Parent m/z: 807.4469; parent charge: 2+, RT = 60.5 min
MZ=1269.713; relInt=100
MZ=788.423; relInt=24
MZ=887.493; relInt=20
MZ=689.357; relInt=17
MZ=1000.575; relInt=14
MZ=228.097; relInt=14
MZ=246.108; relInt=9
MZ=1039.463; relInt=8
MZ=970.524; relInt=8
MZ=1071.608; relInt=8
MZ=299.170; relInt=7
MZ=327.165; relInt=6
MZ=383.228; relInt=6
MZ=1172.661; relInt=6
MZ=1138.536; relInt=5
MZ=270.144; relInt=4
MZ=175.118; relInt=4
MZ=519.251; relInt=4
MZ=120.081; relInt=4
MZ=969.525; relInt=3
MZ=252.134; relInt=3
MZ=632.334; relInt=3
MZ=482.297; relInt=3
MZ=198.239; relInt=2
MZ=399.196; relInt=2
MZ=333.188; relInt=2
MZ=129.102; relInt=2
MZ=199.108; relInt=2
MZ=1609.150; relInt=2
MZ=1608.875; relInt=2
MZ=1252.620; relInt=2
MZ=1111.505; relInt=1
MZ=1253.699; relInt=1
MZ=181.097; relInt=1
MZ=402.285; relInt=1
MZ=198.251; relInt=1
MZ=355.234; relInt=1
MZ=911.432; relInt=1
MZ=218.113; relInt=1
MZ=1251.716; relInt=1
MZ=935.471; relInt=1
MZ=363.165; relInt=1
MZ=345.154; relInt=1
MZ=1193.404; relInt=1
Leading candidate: SGTVPTALVVGLGEASR
Conf.: 0.99
Modified residues: none | Molecular formula: C69H120N20O24 | Precursor mass error: +0.5 ppm | Bond coverage: 12 of 16 | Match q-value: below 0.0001 | Species: Schistosoma mansoni | Order taken from the database: S1-T3, G13-E14, A15-S16
Fragment matches:
1269.713 y13
788.423 y8
887.493 y9
689.357 y7
1000.575 y10
228.097 b3-H2O
246.108 b3
1071.608 y11
327.165 b4-H2O
383.228 internal PTAL
1172.661 y12
270.144 internal PTA
175.118 y1
519.251 y5
252.134 internal PTA-H2O
632.334 y6
482.297 internal PTALV
333.188 y3
199.108 internal PT
181.097 internal PT-H2O
218.113 a3

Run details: Derived from Schistosoma mansoni. Recorded for this sample: material: esophageal fragment of adult worm; time: adult, 45 days after mouse infection. Digestion protease: trypsin. Spectra were acquired on Q Exactive HF.